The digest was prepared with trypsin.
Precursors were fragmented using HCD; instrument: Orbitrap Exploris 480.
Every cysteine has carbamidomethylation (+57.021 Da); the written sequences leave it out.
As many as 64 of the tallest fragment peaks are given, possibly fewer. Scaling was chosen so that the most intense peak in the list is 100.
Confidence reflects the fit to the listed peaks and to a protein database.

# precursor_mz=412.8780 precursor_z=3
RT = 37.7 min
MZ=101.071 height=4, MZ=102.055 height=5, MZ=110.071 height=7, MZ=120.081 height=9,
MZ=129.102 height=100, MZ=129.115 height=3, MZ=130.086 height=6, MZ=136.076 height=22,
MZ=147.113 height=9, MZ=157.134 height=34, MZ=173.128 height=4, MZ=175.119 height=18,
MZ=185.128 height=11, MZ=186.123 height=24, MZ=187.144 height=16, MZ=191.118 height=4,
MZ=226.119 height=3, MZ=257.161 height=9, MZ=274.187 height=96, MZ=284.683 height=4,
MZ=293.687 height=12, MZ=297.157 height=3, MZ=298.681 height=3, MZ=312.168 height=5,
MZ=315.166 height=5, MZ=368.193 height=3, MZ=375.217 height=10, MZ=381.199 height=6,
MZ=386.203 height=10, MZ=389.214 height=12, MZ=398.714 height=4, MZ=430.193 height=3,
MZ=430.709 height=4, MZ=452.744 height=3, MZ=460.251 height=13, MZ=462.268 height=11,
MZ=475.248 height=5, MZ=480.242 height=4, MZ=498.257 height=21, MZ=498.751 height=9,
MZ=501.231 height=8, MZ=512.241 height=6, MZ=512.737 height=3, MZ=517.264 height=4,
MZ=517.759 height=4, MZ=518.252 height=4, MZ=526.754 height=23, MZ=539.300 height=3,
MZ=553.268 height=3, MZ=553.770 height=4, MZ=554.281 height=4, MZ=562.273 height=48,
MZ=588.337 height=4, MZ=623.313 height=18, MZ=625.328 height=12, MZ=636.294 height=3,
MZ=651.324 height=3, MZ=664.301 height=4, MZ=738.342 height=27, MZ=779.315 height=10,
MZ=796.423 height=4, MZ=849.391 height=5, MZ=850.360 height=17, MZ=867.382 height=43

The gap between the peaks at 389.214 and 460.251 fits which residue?
It works out to 71.037, which fits alanine (A) (residue mass 71.037).

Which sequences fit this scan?
IAGKEDYADVR
Chance of being right: 99%

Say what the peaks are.
- 102.055: immonium E
- 129.115: immonium R
- 136.076: immonium Y
- 157.134: a2+
- 175.119: y1+
- 185.128: b2+
- 186.123: internal-GK
- 257.161: y2-NH3+
- 274.187: y2+
- 386.203: internal-AGKE
- 389.214: y3+
- 430.193: internal-GKED
- 460.251: y4+
- 526.754: y9++
- 553.268: y10-H2O++
- 562.273: y10++
- 623.313: y5+
- 738.342: y6+
- 850.360: y7-NH3+
- 867.382: y7+
Probable co-eluting peptide: DKAQAHIEAGAK (3+, m/z 413.55): y1+ 147.113, b3+ 315.166, y5+ 475.248, y6+ 588.337, b6+ 651.324